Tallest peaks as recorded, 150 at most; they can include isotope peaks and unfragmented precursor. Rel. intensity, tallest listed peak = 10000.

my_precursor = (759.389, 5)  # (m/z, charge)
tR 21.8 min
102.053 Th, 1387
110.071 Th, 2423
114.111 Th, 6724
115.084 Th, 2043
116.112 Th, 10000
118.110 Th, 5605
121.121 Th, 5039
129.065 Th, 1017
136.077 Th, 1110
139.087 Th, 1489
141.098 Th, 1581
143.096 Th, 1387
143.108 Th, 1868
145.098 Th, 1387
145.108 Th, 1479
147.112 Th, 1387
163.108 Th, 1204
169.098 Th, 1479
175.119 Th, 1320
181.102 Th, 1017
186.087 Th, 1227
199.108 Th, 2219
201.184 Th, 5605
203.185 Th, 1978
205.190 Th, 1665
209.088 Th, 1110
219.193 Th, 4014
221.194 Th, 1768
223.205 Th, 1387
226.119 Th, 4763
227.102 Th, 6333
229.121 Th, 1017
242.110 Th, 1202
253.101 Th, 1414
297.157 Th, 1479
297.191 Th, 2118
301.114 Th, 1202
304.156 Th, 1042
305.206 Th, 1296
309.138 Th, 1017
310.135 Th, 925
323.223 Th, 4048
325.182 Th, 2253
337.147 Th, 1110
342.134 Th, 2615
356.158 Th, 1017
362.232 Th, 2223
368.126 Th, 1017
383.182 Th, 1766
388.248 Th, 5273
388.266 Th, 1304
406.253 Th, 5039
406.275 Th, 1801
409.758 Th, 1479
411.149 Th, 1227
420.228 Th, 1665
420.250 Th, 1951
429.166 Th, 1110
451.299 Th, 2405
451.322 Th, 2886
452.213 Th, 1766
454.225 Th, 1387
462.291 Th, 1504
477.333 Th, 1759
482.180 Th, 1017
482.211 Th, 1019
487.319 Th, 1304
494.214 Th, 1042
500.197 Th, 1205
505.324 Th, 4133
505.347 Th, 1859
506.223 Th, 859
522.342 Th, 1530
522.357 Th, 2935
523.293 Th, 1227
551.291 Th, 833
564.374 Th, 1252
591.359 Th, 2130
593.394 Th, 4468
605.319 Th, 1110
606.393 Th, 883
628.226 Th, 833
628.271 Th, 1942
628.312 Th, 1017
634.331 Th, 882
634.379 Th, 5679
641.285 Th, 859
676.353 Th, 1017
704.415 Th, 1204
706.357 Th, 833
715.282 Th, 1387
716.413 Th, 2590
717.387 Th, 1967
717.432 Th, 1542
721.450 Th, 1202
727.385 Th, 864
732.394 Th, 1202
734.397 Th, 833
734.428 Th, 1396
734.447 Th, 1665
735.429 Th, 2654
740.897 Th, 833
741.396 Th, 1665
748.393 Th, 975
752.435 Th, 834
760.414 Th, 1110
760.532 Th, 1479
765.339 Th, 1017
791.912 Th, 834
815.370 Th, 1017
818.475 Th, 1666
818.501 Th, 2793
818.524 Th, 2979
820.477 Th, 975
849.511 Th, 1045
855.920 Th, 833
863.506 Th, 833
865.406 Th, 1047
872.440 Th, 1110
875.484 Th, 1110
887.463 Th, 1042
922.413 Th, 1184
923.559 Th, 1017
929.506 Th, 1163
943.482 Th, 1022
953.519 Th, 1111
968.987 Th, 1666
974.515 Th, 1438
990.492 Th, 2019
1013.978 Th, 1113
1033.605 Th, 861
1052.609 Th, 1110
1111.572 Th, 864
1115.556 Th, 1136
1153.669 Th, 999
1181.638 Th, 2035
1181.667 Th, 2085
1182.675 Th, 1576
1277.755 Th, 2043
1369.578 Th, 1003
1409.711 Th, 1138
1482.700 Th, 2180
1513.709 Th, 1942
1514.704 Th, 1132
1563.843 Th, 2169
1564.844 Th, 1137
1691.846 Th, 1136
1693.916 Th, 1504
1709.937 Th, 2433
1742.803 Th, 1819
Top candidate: [iTRAQ8plex]-DK[iTRAQ8plex]AEEPMATEPEPAGVPEDSASQPQAAK[iTRAQ8plex]
Estimated confidence: 0.90
Modified residues: an iTRAQ 8-plex tag on the N-terminus, an iTRAQ 8-plex tag on K2 and an iTRAQ 8-plex tag on K28
Matched intensity: 24%
Bonds covered: 11 of 27
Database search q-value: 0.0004
Protein match: Clustered mitochondria protein homolog (CLUH, A0ABI8AGX8)
Protein's organism: Felis catus
Precursor neutral mass: 3791.909 Da
Order not shown by the fragments: D1-A3, P6-A8, T9-E12, P13-A21, S22-Q23
Fragment assignments:
- 114.111: reporter
- 116.112: reporter
- 118.110: reporter
- 121.121: reporter
- 409.758: y5++
- 451.322: y1
- 462.291: b3++
- 505.324: y2-NH3
- 522.357: y2
- 593.394: y3
- 704.415: y4-NH3
- 721.450: y4
- 732.394: b8-NH3++
- 740.897: b8++
- 818.501: y5
- 923.559: b3
- 968.987: b12++
- 1033.605: y7
- 1052.609: b4
- 1153.669: a5
- 1181.667: b5
- 1182.675: b5 M+1
- 1563.843: b9-H2O
- 1564.844: b9-H2O M+1

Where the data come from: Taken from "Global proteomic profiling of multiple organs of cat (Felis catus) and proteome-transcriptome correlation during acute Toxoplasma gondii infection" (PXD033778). The analysed material came from Felis catus. Protein cleavage by trypsin. Mass spectrometer used: TripleTOF 5600.